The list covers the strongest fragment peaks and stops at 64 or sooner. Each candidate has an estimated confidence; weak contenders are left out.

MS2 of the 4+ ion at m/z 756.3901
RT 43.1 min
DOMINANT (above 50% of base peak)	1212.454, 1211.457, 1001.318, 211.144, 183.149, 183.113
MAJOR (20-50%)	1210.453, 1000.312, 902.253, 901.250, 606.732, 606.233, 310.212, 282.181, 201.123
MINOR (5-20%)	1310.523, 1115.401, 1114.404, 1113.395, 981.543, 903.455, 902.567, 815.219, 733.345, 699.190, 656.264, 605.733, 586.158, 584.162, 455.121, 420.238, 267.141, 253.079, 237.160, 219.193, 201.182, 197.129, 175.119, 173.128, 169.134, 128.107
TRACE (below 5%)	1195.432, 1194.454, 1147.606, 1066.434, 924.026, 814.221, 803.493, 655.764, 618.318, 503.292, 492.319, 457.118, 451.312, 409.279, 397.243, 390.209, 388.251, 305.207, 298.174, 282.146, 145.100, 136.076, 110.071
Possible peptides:
  VDK[iTRAQ8plex]GVVPLMGSEGESTTQGLDDLSQR	high, 90%
Calculated monoisotopic mass: 3021.5231 Da; Share of listed intensity explained: 4%; Cleavages seen: 8 of 25; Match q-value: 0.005; Stretches of unproven order: V1-V5, P7-Q18, G19-L20, S24-Q25
Peak annotations:
m/z 175.119: y1
m/z 903.455: y8
m/z 733.345: y6
m/z 902.567: b6
m/z 503.292: y4
m/z 618.318: y5
m/z 803.493: b5
m/z 390.209: y3

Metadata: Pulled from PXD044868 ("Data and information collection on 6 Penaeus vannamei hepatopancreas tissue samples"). Biological source: Penaeus vannamei. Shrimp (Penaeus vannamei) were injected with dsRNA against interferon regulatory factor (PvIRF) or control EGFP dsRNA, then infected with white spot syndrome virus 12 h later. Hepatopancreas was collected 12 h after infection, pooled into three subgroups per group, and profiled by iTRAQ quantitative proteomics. Conditions of this sample: material: hepatopancreas; treatment: white spot syndrome virus infection; time: 12 h post infection. Protease: trypsin. The experiment used Q Exactive HF as its mass spectrometer.